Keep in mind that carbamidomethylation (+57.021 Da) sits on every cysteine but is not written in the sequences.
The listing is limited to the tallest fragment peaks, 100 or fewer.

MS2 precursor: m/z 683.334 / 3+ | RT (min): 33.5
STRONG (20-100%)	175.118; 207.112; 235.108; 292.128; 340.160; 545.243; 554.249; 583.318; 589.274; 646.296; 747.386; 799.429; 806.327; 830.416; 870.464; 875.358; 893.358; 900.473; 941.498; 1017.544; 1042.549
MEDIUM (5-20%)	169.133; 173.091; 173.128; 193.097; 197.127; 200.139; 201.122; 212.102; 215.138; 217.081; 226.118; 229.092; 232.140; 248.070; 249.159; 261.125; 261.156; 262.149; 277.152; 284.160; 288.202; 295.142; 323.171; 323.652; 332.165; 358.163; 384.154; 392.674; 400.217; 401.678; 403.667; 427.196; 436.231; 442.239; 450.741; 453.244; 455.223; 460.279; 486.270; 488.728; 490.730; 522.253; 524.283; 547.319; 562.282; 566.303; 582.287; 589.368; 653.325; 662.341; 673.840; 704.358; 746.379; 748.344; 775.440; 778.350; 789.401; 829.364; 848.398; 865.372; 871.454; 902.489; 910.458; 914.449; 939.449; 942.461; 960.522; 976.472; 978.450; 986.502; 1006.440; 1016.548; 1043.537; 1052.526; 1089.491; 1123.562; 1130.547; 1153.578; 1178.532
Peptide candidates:
  RGDLM[Oxidation]GCSITAAPNQIEAK - firm, 99%
PTMs: oxidation on M5 | Cleavages seen: 10 of 18 | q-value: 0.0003 | Order taken from the database: R1-L4, P13-Q15, I16-K19
Fragment matches:
| m/z | ion |
|---|---|
| 200.139 | y2-H2O |
| 201.122 | y2-NH3 |
| 295.142 | b5++ |
| 323.652 | b6++ |
| 340.160 | internal PNQ |
| 400.217 | y7++ |
| 403.667 | b7++ |
| 442.239 | b4 |
| 453.244 | internal PNQI |
| 460.279 | y4 |
| 545.243 | b10-H2O++ |
| 554.249 | b10++ |
| 582.287 | internal PNQIE |
| 589.274 | b5 |
| 646.296 | b6 |
| 653.325 | internal PNQIEA |
| 799.429 | y7 |
| 806.327 | b7 |
| 829.364 | b8-CH4SO |
| 870.464 | y8 |
| 875.358 | b8-H2O |
| 893.358 | b8 |
| 941.498 | y9 |
| 978.450 | a9 |
| 1006.440 | b9 |
| 1042.549 | y10 |
| 1089.491 | b10-H2O |
| 1178.532 | b11 |

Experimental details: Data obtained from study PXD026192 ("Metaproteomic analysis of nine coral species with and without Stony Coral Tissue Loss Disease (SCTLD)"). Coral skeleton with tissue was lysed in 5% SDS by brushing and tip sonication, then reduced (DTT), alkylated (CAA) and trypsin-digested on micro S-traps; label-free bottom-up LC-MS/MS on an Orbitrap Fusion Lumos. Sample details: organism: Dichocoenia stokesii; material: coral nubbin (tissue with skeleton). The protein sample was treated with trypsin for digestion. Instrument for these spectra: Orbitrap Fusion Lumos.